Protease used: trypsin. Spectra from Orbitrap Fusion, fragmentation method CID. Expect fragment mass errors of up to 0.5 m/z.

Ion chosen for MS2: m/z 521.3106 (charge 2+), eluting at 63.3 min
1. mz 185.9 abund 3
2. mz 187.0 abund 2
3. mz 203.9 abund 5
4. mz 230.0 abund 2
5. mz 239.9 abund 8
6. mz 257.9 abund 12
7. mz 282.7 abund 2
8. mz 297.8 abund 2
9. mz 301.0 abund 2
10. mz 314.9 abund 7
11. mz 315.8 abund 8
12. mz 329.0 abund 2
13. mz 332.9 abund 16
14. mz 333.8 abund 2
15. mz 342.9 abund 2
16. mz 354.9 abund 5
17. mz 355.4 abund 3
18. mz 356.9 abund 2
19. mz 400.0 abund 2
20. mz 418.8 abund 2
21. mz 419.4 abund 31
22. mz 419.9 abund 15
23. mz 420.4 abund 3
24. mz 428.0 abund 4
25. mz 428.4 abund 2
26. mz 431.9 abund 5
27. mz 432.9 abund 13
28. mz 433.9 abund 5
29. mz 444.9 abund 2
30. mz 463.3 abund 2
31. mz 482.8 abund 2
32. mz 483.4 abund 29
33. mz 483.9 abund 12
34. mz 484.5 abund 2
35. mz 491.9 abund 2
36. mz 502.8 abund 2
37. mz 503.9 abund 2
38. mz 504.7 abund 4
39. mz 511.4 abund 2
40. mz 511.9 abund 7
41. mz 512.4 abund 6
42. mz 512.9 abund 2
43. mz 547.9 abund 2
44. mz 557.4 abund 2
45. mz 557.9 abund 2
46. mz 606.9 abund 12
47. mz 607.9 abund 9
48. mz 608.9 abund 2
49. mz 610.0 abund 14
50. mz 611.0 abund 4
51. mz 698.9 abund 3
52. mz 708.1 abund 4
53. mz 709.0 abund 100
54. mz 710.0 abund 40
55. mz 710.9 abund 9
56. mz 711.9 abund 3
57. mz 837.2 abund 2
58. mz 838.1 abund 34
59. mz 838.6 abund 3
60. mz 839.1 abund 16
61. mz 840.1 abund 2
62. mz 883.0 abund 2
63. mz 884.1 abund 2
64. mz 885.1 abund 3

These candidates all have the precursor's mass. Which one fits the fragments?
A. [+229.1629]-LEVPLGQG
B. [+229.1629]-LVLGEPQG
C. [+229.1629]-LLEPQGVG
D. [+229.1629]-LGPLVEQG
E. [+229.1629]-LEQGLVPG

D

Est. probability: 0.95
Peak identities: y2+ 203.9 | y3-NH3+ 315.8 | y3+ 332.9 | b1+ 342.9 | y4+ 431.9 | b4+ 610.0 | b4+ isotope 611.0 | y7+ 698.9 | b5+ 709.0 | b5+ isotope 710.0 | b6+ 838.1